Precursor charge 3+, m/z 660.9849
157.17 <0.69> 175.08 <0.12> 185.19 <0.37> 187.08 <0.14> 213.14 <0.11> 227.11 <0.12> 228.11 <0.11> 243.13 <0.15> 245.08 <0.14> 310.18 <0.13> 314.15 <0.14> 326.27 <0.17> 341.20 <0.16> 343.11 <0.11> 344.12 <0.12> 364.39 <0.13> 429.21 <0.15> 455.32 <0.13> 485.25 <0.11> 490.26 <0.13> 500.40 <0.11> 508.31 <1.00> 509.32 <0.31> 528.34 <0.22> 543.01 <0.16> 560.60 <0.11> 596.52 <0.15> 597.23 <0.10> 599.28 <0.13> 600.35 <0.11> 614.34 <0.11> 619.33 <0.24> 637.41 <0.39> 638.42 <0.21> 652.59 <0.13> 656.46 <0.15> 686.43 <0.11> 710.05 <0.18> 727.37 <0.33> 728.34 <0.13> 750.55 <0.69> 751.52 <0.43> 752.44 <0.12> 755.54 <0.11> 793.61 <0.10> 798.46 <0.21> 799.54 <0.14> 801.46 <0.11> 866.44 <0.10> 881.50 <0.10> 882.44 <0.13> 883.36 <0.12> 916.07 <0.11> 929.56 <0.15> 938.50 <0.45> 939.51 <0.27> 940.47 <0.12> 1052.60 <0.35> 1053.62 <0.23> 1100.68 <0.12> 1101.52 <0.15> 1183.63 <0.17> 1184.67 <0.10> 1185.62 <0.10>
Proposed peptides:
1. AIEDVQAAMNGMLEPTYK [very strong]
Calculated monoisotopic mass: 1979.9332 Da
Error: -0.2 ppm
Bonds covered: 13 of 17
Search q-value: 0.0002
Protein's organism: Ruminiclostridium cellulolyticum
Measured neutral mass: 1979.933 Da
What each peak is: y2+ at 310.18 | y4+ at 508.31 | y5+ at 637.41 | y6+ at 750.55 | y7+ at 881.50 | y8+ at 938.50 | y9+ at 1052.60 | y10+ at 1183.63 | b2+ at 185.19 | b3+ at 314.15 | b4+ at 429.21 | b5+ at 528.34 | b6+ at 656.46 | b8+ at 798.46 | b9+ at 929.56 | b11+ at 1100.68 | a2+ at 157.17 | y13++ or b7+ at 727.37 | y4+ M+1 at 509.32 | y6+ M+1 at 751.52 | b8+ M+1 at 799.54 | y8+ M+1 at 939.51 | y9+ M+1 at 1053.62 | y10+ M+1 at 1184.67

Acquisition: Sample conditions: organism: Ruminiclostridium cellulolyticum + Desulfovibrio vulgaris + Methanospirillum hungatei + Methanosaeta concilii; strain: H10 + Hildenborough + JF-1 + GP6; material: cells (quad-culture cell pellet); medium: modified VM medium with 10 g/L cellulose. Protein digestion was performed with trypsin. Run on LTQ Orbitrap Elite, fragmented with HCD. The fragment scans are low resolution (about ±0.5 m/z).